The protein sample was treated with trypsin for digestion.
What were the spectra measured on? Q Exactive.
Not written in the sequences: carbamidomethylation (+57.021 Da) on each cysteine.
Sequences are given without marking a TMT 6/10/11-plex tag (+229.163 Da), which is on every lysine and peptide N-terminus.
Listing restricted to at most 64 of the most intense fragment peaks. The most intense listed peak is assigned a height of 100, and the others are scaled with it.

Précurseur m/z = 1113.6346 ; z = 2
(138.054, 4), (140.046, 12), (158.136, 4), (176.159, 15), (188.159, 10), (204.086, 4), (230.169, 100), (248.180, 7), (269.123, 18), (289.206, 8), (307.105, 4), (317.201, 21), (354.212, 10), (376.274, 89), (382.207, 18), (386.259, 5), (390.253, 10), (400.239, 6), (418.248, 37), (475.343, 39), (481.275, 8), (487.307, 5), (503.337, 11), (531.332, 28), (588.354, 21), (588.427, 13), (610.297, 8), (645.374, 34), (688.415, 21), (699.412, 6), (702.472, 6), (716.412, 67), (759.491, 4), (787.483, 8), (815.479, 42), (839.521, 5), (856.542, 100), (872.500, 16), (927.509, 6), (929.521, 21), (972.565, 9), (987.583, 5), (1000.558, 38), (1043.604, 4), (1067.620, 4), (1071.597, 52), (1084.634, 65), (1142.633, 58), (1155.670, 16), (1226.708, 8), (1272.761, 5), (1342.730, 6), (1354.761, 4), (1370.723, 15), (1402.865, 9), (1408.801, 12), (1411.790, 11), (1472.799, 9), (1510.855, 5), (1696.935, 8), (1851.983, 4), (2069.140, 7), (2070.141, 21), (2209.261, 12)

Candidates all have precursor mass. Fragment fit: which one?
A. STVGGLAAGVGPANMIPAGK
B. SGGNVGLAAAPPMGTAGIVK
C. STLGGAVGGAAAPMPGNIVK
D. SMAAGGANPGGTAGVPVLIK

Choice C (STLGGAVGGAAAPMPGNIVK). The b and y ions that match come to 5 for A, 4 for B, 26 for C and 2 for D.

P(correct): 99%
Peaks accounted for: 230.169 [intact tag], 269.123 [internal PGN], 289.206 [a1], 317.201 [b1], 376.274 [y1], 382.207 [internal PGNI], 390.253 [a2], 400.239 [b2-H2O], 418.248 [b2], 475.343 [y2], 481.275 [internal PGNIV], 503.337 [a3], 531.332 [b3], 588.354 [b4], 588.427 [y3], 610.297 [internal PMPGNI], 645.374 [b5], 688.415 [a6], 702.472 [y4], 716.412 [b6], 759.491 [y5], 787.483 [a7], 815.479 [b7], 839.521 [y6-NH3], 856.542 [y6], 872.500 [b8], 929.521 [b9], 972.565 [a10], 987.583 [y7], 1000.558 [b10], 1043.604 [a11], 1071.597 [b11], 1084.634 [y8], 1142.633 [b12], 1155.670 [y9], 1226.708 [y10], 1342.730 [a14], 1354.761 [y12], 1370.723 [b14], 1411.790 [y13], 1510.855 [y14]